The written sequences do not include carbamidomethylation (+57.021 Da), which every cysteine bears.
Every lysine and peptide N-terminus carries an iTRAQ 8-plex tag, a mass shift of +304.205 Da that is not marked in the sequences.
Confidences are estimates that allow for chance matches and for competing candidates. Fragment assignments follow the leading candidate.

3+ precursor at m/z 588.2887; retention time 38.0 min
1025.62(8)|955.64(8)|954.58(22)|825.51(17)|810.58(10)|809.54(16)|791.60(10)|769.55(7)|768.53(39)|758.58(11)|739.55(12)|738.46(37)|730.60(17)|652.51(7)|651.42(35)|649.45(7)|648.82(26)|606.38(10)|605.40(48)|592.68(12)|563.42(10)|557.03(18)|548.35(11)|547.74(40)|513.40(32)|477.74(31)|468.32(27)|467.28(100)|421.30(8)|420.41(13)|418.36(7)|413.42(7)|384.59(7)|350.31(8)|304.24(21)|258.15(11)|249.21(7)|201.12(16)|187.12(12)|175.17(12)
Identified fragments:
175.17 → y1
304.24 → y2
467.28 → y3
651.42 → y5
738.46 → y6
809.54 → y7
420.41 → b1
605.40 → b3
768.53 → b4
825.51 → b5
413.42 → b5²⁺
954.58 → b6
477.74 → b6²⁺
1025.62 → b7
513.40 → b7²⁺
557.03 → b8²⁺
592.68 → b9²⁺
648.82 → b10²⁺
730.60 → b11²⁺
563.42 → y4-NH3
547.74 → b8-H2O²⁺
468.32 → y3 isotope
606.38 → b3 isotope
652.51 → y5 isotope
739.55 → y6 isotope
769.55 → b4 isotope
810.58 → y7 isotope
955.64 → b6 isotope
Leading candidate: N[Deamidated]GQYGEASALYER [fairly high]
Molecular formula: C69[13C]7H115N20[15N]O27 | Calculated monoisotopic mass: 1761.8476 Da | Mass error: -1.9 ppm | Intensity explained: 85% | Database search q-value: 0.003 | Source protein: Mitochondrial import receptor subunit TOM34 (Tomm34, Q3KRD5) | Location: 22-34 | Residues the ladder does not order: G2-Q3

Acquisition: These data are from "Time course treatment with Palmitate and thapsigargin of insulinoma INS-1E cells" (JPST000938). Sample from Rattus rattus. Recorded for this sample: material: INS-1E insulinoma cells; strain: INS-1E. Proteins were proteolysed with trypsin. Fragmentation by CID; spectra measured on LTQ Orbitrap Velos. Fragments were measured at unit resolution, so match them within 0.5 m/z.